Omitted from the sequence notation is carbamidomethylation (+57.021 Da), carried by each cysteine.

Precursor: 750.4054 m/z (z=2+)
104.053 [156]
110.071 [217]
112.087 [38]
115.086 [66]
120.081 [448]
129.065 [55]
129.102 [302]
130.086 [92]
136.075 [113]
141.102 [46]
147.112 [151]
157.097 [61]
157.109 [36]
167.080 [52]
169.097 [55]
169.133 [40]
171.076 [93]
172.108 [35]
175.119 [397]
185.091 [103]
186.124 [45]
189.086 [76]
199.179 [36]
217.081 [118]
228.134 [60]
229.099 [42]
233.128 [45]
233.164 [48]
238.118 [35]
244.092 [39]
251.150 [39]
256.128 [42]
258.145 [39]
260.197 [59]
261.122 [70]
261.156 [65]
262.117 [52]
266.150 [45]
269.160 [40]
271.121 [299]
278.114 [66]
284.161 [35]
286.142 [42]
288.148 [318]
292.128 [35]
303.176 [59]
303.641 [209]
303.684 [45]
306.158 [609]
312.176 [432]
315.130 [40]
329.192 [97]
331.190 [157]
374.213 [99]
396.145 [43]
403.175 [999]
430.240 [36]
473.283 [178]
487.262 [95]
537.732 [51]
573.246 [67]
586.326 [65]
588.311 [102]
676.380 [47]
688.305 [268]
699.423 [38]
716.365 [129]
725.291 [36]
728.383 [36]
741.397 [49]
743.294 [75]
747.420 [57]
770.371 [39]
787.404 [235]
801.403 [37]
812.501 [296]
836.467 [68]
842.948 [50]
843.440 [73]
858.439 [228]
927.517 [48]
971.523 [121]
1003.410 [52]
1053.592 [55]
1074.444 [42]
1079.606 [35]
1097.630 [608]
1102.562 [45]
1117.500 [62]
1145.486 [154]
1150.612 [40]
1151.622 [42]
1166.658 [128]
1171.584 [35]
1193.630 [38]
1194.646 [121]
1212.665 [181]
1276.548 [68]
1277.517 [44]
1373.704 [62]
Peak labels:
y1: 175.119
y3: 329.192
y4: 430.240
y5: 487.262
y6: 586.326
y7: 699.423
y8: 812.501
y9: 927.517
y11: 1097.630
y12: 1212.665
b2: 288.148
b3: 403.175
b6: 688.305
y1-H2O: 157.109
y11-H2O: 1079.606
y12-H2O: 1194.646
b2-NH3: 271.121
precursor-H2O 2+: 741.397
internal GTP-H2O: 238.118
internal GTP: 256.128
internal VGT: 258.145
M immonium: 104.053
R-NH3 immonium: 112.087
Putative peptide: MRN(deam)GIDILVGTPGR - 99%
Precursor error: +2.4 ppm
Intensity explained: 37%
Species: Homo sapiens
Order not shown by the fragments: M1-R2, G4-I5, P12-G13

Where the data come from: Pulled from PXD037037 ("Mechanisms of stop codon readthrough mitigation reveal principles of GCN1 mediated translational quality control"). The study's record names Caenorhabditis elegans and Homo sapiens. Digest: trypsin. For these measurements the instrument was Q Exactive HF and fragmentation was done by HCD.